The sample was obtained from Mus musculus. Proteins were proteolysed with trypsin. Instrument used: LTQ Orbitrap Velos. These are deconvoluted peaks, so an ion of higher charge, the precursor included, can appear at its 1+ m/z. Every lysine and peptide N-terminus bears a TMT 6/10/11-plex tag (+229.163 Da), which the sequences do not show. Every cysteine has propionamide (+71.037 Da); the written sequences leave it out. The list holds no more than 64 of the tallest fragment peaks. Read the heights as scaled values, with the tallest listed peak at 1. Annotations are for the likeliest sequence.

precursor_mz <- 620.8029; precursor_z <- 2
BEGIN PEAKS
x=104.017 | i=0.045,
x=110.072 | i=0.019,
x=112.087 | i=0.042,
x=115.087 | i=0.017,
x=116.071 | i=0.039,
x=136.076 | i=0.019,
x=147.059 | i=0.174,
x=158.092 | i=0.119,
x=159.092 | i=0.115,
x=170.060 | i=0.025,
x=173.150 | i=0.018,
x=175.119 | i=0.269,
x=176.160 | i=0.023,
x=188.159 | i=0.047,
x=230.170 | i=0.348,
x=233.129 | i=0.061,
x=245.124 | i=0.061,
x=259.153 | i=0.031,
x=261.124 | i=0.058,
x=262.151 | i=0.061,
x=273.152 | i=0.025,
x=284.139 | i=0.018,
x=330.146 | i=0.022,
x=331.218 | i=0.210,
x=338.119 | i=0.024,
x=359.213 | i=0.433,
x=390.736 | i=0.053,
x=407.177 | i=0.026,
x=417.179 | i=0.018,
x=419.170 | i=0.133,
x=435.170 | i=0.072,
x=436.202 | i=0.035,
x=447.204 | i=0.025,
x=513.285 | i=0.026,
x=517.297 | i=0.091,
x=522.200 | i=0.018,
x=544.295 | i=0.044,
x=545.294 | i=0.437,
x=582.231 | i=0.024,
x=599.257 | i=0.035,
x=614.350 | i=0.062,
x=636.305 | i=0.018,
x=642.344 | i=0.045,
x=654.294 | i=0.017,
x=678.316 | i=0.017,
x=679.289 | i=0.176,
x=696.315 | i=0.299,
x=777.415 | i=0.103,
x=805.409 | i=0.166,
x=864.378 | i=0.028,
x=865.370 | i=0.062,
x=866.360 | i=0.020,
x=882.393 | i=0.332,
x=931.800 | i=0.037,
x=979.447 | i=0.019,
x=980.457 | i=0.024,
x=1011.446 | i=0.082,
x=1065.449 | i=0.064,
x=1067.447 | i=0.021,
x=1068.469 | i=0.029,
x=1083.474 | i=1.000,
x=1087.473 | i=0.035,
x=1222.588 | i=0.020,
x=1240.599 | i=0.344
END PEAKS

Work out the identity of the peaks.
112.087: imm. R-NH3; 136.076: imm. Y; 158.092: y1-NH3; 159.092: imm. W; 175.119: y1; 230.170: cleaved tag; 233.129: int. PY-CO; 245.124: y2-NH3; 261.124: int. PY; 262.151: y2; 284.139: int. WP; 331.218: a1; 338.119: int. YC; 359.213: b1; 419.170: y3-NH3; 435.170: int. PYC; 436.202: y3; 447.204: int. WPY; 517.297: a2; 522.200: int. PYCS; 545.294: b2; 582.231: y4-NH3; 599.257: y4; 614.350: a3; 642.344: b3; 679.289: y5-NH3; 696.315: y5; 777.415: a4; 805.409: b4; 864.378: y6-H2O; 865.370: y6-NH3; 882.393: y6; 979.447: b5; 1240.599: precursor

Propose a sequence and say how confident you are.
* EWPYCSR	0.99

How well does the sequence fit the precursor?
The m/z should be 620.8027 in theory, so the error is +0.3 ppm.

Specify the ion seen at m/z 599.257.
The peak at m/z 599.257 is y4: the last 4 residues (YCSR), charge 1+.

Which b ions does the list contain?
b1, b2, b3, b4 and b5.

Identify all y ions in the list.
y1, y2, y3, y4, y5 and y6.